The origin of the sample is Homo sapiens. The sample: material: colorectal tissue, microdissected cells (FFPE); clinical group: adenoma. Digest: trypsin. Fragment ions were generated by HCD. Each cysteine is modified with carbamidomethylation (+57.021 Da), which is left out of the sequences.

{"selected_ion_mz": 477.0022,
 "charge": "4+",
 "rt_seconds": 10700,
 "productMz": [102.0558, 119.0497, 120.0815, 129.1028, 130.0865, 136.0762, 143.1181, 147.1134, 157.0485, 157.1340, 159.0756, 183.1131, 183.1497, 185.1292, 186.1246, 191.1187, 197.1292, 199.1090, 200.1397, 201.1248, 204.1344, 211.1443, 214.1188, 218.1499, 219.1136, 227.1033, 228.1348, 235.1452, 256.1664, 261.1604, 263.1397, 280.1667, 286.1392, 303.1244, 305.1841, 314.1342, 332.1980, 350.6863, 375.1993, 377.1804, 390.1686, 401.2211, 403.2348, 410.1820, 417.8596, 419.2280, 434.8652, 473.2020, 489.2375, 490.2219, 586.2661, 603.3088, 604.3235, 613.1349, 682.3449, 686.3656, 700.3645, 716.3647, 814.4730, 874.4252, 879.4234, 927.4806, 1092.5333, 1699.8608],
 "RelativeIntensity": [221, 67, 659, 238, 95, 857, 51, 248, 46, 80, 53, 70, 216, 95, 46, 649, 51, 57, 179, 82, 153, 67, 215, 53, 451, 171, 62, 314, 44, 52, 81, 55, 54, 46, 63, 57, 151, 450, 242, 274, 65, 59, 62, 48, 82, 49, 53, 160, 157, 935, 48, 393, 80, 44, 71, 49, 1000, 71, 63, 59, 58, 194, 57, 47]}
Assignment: AFLASPEYVNLPIN(+0.98)GNGK, 90%; alternatively AFLASPEYVNLPINGN(+0.98)GK, 10%
Mods: deamidation on N14
Formula: C87H133N21O27
Calculated mass: 1903.9680 Da
Explained intensity: 88%
Cleavages seen: 13 of 17
Measured neutral mass: 1903.980 Da
Marked peaks for the first candidate: 700.3645 = y(7) | 490.2219 = y(5) | 136.0762 = Imm-Y | 120.0815 = Imm-F | 191.1187 = a(2) | 219.1136 = b(2) | 350.6863 = y(7)^2 | 603.3088 = y(6) | 235.1452 = internal-YV-CO | 377.1804 = internal-YVN | 147.1134 = y(1) | 375.1993 = y(4) | 129.1028 = y(1)-H2O | 102.0558 = Imm-E | 183.1497 = internal-LP-CO | 214.1188 = internal-VN | 927.4806 = y(9) | 200.1397 = internal-NL-CO | 227.1033 = internal-PE | 473.2020 = y(5)-NH3 | 489.2375 = internal-PEYV | 204.1344 = y(2) | 332.1980 = b(3) | 130.0865 = y(1)-NH3 | 185.1292 = internal-LA | 263.1397 = internal-YV | 157.1340 = internal-LA-CO | 716.3647 = b(7) | 211.1443 = internal-LP | 390.1686 = internal-PEY | 228.1348 = internal-NL | 403.2348 = b(4) | 879.4234 = b(8) | 314.1342 = internal-SPE | 199.1090 = internal-PE-CO | 1092.5333 = b(10) | 286.1392 = internal-IN(+0.98)G | 159.0756 = internal-AS | 261.1604 = internal-FL | 419.2280 = internal-FLAS | 186.1246 = y(2)-H2O